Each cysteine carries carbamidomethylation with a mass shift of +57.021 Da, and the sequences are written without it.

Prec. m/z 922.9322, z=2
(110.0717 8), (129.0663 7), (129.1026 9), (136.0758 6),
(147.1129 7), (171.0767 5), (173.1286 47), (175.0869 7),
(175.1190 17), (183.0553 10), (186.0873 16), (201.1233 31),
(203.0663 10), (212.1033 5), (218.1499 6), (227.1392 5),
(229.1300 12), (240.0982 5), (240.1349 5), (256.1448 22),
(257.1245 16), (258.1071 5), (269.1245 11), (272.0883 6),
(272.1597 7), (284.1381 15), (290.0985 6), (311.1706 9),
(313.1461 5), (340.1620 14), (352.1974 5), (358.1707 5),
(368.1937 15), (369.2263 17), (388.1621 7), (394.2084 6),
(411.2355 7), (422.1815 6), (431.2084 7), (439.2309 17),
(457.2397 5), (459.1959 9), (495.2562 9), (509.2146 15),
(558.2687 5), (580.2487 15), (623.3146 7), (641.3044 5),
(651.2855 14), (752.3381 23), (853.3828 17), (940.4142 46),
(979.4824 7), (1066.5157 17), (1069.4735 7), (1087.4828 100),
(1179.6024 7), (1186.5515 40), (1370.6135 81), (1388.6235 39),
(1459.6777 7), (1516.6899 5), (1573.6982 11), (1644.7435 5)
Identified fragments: 147.1129 y1+ | 218.1499 y2+ | 495.2562 y4+ | 623.3146 y5+ | 979.4824 y8+ | 1066.5157 y9+ | 1179.6024 y10+ | 203.0663 b2+ | 290.0985 b3+ | 129.1026 y1-H2O+ | 201.1233 y2-NH3+ | 272.0883 b3-H2O+ | 136.0758 Imm-Y
Candidate peptides:
  SDSSTSTLSNLEQNYAK (prob. 0.90)
Modifications: none
Chemical formula: C75H121N21O33
Calculated mass: 1843.8436 Da
Error: +3.4 ppm
Matched intensity: 14%
Bond coverage: 9 of 16
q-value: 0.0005
Protein: Motile sperm domain-containing protein 2-like (LOC118281058, A0A2H1WZP6)
Protein's organism: Spodoptera frugiperda
Measured neutral mass: 1843.850 Da
Stretches of unproven order: S1-D2, S4-T7, N10-E12, N14-Y15

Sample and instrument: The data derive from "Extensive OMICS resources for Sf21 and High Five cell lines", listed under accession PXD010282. The study's record names Spodoptera frugiperda and Trichoplusia ni. Digested with trypsin. Note that fragments of known charge are reported as if singly charged.